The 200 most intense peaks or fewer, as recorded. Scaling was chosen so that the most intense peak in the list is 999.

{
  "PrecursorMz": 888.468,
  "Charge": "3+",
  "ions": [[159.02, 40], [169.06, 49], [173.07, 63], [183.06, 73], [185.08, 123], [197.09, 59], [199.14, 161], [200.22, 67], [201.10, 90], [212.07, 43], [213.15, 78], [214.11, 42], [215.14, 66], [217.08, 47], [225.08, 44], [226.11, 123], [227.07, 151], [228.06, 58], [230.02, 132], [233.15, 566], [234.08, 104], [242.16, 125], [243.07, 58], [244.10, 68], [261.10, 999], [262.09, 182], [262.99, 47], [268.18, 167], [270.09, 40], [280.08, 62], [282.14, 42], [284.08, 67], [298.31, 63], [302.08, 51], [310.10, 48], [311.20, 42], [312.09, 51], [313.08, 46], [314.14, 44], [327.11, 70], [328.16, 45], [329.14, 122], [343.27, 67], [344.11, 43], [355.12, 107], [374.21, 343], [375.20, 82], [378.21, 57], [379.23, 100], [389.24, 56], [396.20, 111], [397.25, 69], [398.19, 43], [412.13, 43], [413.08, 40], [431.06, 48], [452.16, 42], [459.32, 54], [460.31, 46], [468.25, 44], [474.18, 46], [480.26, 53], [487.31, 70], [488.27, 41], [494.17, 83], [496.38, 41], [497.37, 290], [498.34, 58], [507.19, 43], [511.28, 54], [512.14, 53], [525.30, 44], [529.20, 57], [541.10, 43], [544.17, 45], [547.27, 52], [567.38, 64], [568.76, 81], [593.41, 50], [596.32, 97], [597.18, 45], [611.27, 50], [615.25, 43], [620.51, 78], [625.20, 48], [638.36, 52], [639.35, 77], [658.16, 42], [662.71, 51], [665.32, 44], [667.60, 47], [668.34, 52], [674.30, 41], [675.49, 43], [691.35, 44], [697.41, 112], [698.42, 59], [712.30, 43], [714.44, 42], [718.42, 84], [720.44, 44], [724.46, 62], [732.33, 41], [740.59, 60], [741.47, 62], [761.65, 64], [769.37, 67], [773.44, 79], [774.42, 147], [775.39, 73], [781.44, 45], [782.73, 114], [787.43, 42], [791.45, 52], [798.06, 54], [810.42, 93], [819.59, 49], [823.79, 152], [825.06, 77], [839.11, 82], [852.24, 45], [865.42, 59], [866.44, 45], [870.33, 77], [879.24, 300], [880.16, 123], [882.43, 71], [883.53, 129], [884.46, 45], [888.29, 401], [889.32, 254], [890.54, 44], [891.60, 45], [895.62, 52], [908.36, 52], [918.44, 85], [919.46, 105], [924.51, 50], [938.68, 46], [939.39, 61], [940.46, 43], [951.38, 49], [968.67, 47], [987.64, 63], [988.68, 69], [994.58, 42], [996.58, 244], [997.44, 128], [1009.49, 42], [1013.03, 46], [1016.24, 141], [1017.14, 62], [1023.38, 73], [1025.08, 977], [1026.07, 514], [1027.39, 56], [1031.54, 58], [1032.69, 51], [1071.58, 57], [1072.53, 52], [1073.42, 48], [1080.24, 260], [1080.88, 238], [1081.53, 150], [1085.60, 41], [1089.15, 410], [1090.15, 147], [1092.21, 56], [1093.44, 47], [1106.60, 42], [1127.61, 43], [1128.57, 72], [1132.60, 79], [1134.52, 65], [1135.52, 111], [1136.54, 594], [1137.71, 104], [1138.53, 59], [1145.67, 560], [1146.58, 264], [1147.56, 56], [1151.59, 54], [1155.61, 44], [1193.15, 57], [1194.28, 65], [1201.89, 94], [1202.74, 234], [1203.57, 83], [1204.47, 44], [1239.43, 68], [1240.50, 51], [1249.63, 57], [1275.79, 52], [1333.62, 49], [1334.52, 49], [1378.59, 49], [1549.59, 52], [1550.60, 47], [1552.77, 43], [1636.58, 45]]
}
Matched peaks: 233.15 = a2+, 261.10 = b2+, 268.18 = y2+, 374.21 = b3+, 375.20 = b3+ isotope, 379.23 = y3-NH3+, 396.20 = y3+, 487.31 = b4+, 497.37 = y4+, 498.34 = y4+ isotope, 596.32 = y5+, 597.18 = y5+ isotope, 697.41 = y6+, 698.42 = y6+ isotope, 769.37 = b7+, 810.42 = y7+, 883.53 = y15++, 918.44 = b16-H2O++, 996.58 = y17++, 1025.08 = y18++, 1080.24 = y19-H2O++, 1089.15 = y19++, 1136.54 = y20-H2O++, 1145.67 = y20++, 1155.61 = y10+
Top candidate: LFILQGPEEDR[Label:13C(6)15N(4)]EAESELTVTQLK[Label:13C(6)15N(2)], confident
Chemical formula: C104[13C]12H189N23[15N]6O41
Protein: Kanadaptin (SLC4A1AP, Q9BWU0)
Residues: 217-239
Precursor neutral mass: 2662.382 Da

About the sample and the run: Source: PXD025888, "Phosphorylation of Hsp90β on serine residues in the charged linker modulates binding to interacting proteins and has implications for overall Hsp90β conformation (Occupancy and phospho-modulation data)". Origin (species): Homo sapiens. Instrument | Orbitrap Fusion. Fragments were measured at unit resolution, so match them within 0.5 m/z.